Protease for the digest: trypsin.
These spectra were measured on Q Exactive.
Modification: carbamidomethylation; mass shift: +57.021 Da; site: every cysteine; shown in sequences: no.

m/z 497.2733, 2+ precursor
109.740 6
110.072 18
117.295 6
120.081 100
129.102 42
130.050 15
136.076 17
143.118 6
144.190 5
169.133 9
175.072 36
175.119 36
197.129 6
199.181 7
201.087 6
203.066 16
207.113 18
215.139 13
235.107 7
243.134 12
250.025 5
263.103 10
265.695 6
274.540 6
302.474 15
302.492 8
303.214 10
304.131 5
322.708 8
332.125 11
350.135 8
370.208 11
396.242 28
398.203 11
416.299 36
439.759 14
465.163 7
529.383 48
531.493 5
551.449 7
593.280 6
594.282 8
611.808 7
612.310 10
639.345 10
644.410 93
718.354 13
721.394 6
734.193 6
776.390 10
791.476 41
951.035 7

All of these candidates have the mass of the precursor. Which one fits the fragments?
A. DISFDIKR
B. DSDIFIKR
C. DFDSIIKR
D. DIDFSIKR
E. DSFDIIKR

The answer is DSFDIIKR, option E.

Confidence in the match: 99%
Fragment ions:
175.119 → y1
303.214 → y2
416.299 → y3
529.383 → y4
644.410 → y5
322.708 → y5²⁺
791.476 → y6
396.242 → y6²⁺
439.759 → y7²⁺
203.066 → b2
350.135 → b3
465.163 → b4
332.125 → b3-H2O
175.072 → a2
207.113 → SF-CO internal
235.107 → SF internal
263.103 → FD internal
120.081 → immonium F